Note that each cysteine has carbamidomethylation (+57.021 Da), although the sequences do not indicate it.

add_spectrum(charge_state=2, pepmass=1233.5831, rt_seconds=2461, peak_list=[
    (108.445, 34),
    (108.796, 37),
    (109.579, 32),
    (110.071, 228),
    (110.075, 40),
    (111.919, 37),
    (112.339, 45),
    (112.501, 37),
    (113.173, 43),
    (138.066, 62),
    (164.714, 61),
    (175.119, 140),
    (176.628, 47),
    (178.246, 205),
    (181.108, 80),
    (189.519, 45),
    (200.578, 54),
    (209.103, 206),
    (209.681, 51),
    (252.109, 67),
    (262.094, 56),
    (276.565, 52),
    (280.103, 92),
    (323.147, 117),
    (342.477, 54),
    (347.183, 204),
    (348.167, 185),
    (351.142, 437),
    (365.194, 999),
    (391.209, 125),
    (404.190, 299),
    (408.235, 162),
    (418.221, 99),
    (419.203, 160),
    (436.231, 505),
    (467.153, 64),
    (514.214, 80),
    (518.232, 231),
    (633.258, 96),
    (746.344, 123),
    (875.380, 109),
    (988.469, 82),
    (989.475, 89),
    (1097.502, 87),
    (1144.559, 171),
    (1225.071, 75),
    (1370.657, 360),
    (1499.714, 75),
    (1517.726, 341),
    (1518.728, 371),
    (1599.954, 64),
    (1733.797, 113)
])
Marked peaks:
175.12	y1
404.19	y3
518.23	y4
633.26	y5
746.34	y6
875.38	y7
988.47	y8
1144.56	y10
1370.66	y12
1517.73	y13
1733.80	y15
365.19	b3
436.23	b4
1499.71	y13-18
347.18	b3-18
348.17	b3-17
418.22	b4-18
419.20	b4-17
408.24	a4
1225.07	p-17^2
181.11	HA-28 internal
209.10	HA internal
252.11	NH internal
323.15	NHA internal
514.21	PEATD internal
110.07	immonium H
989.48	y8+i
1518.73	y13+i
Proposed peptide: LNHAPEATDFPEGVIELN(deam)NNDR
Est. probability: 0.90
Alternative assignments: LNHAPEATDFPEGVIELNN(deam)NDR, 0.10
These differ only in where the modification sits.
Mods: deamidation on N18; Precursor mass error: +2.3 ppm; Share of listed intensity explained: 76%; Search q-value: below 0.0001; Precursor neutral mass: 2465.152 Da; Order not shown by the fragments: L1-H3, P5-A7, T8-D9, P11-E12, G13-V14, N20-D21

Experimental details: The biological source of the sample is Prevotella intermedia ATCC 25611 = DSM 20706. Sample conditions: strain: ATCC 25611. Digestion: trypsin. Run on Orbitrap Fusion Lumos.